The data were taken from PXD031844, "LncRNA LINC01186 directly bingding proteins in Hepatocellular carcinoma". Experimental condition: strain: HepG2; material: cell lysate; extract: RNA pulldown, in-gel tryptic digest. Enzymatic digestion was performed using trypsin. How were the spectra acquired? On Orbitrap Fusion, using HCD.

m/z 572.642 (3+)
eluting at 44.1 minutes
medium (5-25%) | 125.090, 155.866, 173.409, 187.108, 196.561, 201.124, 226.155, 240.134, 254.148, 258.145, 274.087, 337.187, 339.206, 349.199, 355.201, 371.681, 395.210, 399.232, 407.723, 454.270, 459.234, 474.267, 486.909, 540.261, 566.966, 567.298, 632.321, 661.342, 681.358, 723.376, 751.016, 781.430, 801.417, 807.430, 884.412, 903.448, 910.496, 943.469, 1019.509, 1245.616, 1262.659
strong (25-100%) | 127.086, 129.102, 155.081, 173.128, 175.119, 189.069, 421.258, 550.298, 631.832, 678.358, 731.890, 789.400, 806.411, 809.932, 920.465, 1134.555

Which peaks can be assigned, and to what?
127.09 [a2] | 155.08 [b2] | 173.13 [internal VT-CO] | 175.12 [y1] | 201.12 [internal VT] | 226.16 [a3] | 240.13 [internal GVT-H2O] | 254.15 [b3] | 258.15 [internal GVT] | 337.19 [b4-H2O] | 349.20 [b7(2+)] | 355.20 [b4] | 421.26 [y3] | 454.27 [b5] | 550.30 [y4] | 566.97 [prec-NH3(3+)] | 567.30 [prec-NH3(3+) iso1] | 631.83 [y10(2+)] | 661.34 [y5-NH3] | 678.36 [y5] | 681.36 [y11(2+)] | 723.38 [y12-NH3(2+)] | 731.89 [y12(2+)] | 781.43 [y13(2+)] | 789.40 [y6-NH3] | 801.42 [y14-NH3(2+)] | 806.41 [y6] | 809.93 [y14(2+)] | 903.45 [y7-NH3] | 910.50 [b9] | 920.47 [y7] | 1019.51 [y8] | 1134.56 [y9] | 1245.62 [y10-NH3] | 1262.66 [y10]

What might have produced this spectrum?
PGVTVKDVNQQEFVR
Reliability: almost certain

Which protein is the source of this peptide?
Small ribosomal subunit protein eS19 (RPS19, P39019), residues 2 to 16.

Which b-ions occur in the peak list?
b2, b3, b4, b5, b7 and b9.

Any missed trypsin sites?
1 missed: after K6.